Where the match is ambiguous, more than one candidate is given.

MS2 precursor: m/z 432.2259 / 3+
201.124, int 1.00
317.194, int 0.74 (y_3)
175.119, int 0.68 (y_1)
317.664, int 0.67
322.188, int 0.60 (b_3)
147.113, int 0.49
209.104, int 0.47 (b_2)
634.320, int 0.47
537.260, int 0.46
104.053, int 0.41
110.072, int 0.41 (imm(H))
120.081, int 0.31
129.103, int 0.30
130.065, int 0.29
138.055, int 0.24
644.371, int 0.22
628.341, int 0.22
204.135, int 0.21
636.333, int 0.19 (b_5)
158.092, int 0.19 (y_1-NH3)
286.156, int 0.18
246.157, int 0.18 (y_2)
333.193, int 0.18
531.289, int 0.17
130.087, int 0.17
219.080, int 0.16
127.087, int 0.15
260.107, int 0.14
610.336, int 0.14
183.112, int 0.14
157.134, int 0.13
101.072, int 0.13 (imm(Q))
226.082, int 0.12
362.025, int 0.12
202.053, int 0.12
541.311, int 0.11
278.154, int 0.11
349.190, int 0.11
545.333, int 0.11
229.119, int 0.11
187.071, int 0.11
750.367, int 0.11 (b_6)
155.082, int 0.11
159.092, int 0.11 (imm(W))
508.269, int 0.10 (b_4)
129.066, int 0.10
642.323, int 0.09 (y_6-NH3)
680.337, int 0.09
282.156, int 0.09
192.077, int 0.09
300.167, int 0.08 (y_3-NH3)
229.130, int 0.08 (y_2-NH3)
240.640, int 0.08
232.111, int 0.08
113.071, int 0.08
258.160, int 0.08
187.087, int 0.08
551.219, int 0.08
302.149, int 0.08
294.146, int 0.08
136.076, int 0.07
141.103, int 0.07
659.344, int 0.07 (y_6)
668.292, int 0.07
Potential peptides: {"AHIWQNLDAAR": "confident, 99%"}
Formula: C57H87N19O16
Calculated mass: 1293.6578 Da
Cleavages seen: 8 of 10
Protein's organism: Paracoccus denitrificans
Neutral mass: 1293.656 Da
Order taken from the database: A1-H2, L7-D8
Likely also present: LRVDGSMGMAMK, charge 3, m/z 432.55; its peaks: y_1 147.113, y_2 278.154, y_3 349.190, b_5 541.311, b_6 628.341, y_6 668.292

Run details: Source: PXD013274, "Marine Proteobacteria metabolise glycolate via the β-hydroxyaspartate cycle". The sample originates from Paracoccus denitrificans PD1222. Experimental condition: strain: PD1222; material: cells; time: mid-exponential phase; extract: SDS lysate, tryptic peptides (SP3). Proteins were subjected to digestion with trypsin. The peptides were measured on Q Exactive.